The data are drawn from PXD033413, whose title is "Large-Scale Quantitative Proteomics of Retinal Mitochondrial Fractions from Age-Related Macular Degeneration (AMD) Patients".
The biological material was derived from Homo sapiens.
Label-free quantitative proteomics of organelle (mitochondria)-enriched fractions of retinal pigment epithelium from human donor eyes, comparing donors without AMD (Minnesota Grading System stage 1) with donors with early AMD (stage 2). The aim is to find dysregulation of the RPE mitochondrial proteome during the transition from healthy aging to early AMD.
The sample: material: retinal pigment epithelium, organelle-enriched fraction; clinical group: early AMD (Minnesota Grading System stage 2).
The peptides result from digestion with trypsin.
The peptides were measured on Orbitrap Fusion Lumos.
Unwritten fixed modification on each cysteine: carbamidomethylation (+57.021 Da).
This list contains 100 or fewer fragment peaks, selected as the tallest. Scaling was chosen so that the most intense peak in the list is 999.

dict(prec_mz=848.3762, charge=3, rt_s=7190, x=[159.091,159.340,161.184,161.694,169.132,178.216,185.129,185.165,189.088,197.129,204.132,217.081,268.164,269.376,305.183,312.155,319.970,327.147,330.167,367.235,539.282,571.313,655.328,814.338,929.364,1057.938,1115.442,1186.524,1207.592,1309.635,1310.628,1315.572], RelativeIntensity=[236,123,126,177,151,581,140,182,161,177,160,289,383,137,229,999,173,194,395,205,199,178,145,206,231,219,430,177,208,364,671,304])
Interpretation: DTLVWDTPYHTVWDCDFSTGK
Probability correct: 99%
Theoretical neutral mass: 2542.1111 Da
Error: -1.7 ppm
Matched intensity: 47%
Bond coverage: 10 of 20
Protein match: Acetyl-coenzyme A synthetase 2-like, mitochondrial (ACSS1, Q9NUB1)
Protein positions: 79-99
Taxon: Homo sapiens
Neutral mass: 2542.107 Da
Identified fragments: 204.132 = y2, 305.183 = y3, 539.282 = y5, 814.338 = y7, 929.364 = y8, 1115.442 = y9, 1315.572 = y11, 1057.938 = y17^2+, 217.081 = b2, 330.167 = b3, 312.155 = b3-H2O, 189.088 = a2, 159.091 = immonium W